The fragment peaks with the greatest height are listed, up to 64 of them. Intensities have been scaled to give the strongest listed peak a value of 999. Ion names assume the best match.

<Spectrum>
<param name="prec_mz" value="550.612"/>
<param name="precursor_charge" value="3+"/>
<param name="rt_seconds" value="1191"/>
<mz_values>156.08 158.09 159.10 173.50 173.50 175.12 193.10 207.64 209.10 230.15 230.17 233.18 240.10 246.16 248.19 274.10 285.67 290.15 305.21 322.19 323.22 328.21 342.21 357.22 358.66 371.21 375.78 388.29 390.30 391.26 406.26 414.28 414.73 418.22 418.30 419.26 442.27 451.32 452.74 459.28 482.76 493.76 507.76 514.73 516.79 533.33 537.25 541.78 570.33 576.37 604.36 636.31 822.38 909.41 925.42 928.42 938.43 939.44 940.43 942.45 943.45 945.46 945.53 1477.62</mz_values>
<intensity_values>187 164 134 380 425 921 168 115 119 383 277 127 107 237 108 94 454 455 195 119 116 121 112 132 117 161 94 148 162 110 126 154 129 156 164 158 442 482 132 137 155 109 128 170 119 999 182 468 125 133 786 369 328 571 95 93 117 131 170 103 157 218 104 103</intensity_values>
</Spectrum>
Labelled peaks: y1 +R at 175.12, y4 +C(cam)TT at 537.25, y5 +V at 636.31, y7 +GE at 822.38, y8 +S at 909.41, b1 +(tmtpro)-I at 418.30, b2 +D at 533.33, b3 +A at 604.36, b4^2 +H at 371.21, b5^2 +S at 414.73, b7^2 +GE at 507.76, y1-17 at 158.09, y9-18^2 at 514.73, a1 at 390.30, a3 at 576.37, internal SGE at 274.10, cleaved tag at 305.21
Best hit: (tmtpro)-IDAHSGEVC(cam)TTR (0.99)
Calculated mass: 1648.8164 Da | Explained intensity: 39% | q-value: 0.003 | Taxon: Rattus norvegicus | Precursor neutral mass: 1648.814 Da

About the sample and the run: The analysed material came from Rattus norvegicus. Sample conditions: material: whole brain. Digest: trypsin. Instrument = Orbitrap Fusion; fragmentation = HCD.